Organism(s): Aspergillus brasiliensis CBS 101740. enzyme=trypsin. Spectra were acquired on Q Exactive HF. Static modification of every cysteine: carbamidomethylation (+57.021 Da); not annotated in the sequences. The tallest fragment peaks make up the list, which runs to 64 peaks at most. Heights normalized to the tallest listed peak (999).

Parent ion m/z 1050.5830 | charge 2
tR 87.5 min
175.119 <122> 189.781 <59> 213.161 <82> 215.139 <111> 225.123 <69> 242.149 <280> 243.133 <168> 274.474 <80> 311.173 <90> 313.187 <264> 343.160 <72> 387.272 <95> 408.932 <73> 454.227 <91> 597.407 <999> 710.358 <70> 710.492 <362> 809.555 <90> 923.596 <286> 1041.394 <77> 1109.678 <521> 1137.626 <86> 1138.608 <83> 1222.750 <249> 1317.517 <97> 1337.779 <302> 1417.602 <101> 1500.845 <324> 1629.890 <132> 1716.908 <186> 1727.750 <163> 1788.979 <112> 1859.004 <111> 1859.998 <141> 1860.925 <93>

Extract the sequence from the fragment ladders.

The precursor, m/z 1050.5830 with charge state 2+, has neutral mass 2099.151 Da.

The y series is read from the C-terminus and starts from water plus a proton (19.018):
y1 175.119: +156.101 = R
y3 387.272: +212.153 = a gap consistent with L/I + V
y5 597.407: +210.135 = a gap consistent with L/I + P
y6 710.492: +113.085 = L/I
y7 809.555: +99.063 = V
y8 923.596: +114.041 = N
y9 1109.678: +186.082 = W
y10 1222.750: +113.072 = L/I
y11 1337.779: +115.029 = D
y12 1500.845: +163.066 = Y
y13 1629.890: +129.045 = E
y14 1716.908: +87.018 = S
From the last y ion to the intact peptide (MH+): 383.25 = a gap of unknown composition

Take a proton (1.007) as the start and read the b series from the N-terminus:
b2 242.149: +241.142 = a gap consistent with L/I + Q
b3 313.187: +71.038 = A

The complement of y 1716.908 lies 71.07 from b 313.187: A

Together the steps give [gap 241.142]AASEYDLWNVL[gap 210.135][gap 212.153]R, with each open stretch written as its mass. L is written for L/I.

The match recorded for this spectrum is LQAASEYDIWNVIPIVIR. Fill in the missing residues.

The gap of 241.142 is LQ, calculated 241.143.
The gap of 210.135 is PI, calculated 210.137.
The gap of 212.153 is VI, calculated 212.152.
Calculated mass 2099.142 Da; observed 2099.151 Da.

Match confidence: very high
Peak labels: 175.119 = y1, 387.272 = y3, 597.407 = y5, 710.492 = y6, 809.555 = y7, 923.596 = y8, 1109.678 = y9, 1222.750 = y10, 1337.779 = y11, 1500.845 = y12, 1629.890 = y13, 1716.908 = y14, 1859.004 = y16, 242.149 = b2, 313.187 = b3, 225.123 = b2-17, 454.227 = b5-17, 213.161 = internal VI, 1859.998 = y16 iso1